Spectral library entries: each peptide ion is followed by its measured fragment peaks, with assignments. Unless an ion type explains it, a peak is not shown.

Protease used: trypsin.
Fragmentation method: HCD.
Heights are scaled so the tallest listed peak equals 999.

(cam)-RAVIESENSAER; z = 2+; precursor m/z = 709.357
102.055 108 imm(E)
112.087 199 imm(R-NH3)
158.092 156 y1-NH3
175.119 999 y1
257.172 95 a2
268.141 86 b2-NH3
287.136 123 y2-NH3
384.236 87 b3
497.317 134 b4
576.274 216 y5
626.359 240 b5
700.350 201 parent-H2O++
700.843 255 parent-NH3++
792.352 294 y7
814.447 95 a7
842.441 245 b7
921.391 244 y8
956.479 99 b8
1034.469 264 y9
1133.549 251 y10
1204.578 299 y11
1215.594 168 a11
1243.602 219 b11
Confidence: high

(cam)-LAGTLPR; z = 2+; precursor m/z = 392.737
70.066 75 imm(P)
86.097 302 imm(L/I)
112.087 18 imm(R-NH3)
143.118 999 a1
158.093 28 y1-NH3
175.119 94 y1
255.145 132 y2-NH3
272.171 125 y2
298.680 20 y6-H2O++
299.171 42 b3
385.255 48 y3
486.303 295 y4
596.352 35 y6-H2O
597.337 67 y6-NH3
614.362 143 y6
Confidence: high